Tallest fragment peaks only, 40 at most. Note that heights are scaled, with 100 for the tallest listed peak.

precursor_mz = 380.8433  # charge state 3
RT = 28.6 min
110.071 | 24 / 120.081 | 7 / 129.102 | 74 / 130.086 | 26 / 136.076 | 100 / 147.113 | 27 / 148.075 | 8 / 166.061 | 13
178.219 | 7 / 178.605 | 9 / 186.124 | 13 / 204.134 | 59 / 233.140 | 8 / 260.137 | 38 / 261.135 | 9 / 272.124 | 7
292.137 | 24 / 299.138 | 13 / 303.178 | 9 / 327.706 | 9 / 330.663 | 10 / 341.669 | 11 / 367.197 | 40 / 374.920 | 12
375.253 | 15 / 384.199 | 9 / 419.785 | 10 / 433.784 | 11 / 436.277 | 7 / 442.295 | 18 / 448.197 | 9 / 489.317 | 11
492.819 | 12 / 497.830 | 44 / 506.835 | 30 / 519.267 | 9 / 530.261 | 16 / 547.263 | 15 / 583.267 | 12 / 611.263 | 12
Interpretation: GM[+15.9949]RSYYYGK [firm]
Chemical formula: C51H73N13O15S | Error: +1.0 ppm | Matched intensity: 52% | Bonds covered: 5 of 8 | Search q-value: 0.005
Fragment ions:
immonium Y: 136.08
y1-H2O: 129.10
y2: 204.13
y3: 367.20
y1: 147.11
y1-NH3: 130.09
y4: 530.26
b5-CH4SO: 547.26
y2-H2O: 186.12
b5: 611.26
a5: 583.27
b4-CH4SO: 384.20
b4: 448.20

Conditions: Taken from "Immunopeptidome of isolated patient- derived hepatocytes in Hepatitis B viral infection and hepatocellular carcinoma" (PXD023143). The sample was obtained from Homo sapiens. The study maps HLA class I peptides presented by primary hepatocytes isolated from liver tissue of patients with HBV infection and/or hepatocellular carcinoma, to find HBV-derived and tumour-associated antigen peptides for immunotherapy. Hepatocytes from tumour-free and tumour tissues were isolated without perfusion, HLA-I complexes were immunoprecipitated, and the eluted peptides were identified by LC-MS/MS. Sample conditions: extract: HLA-I bound peptides (immunoprecipitation). Digestion enzyme: none used. Fragment spectra were generated by HCD and measured on Orbitrap Fusion Lumos.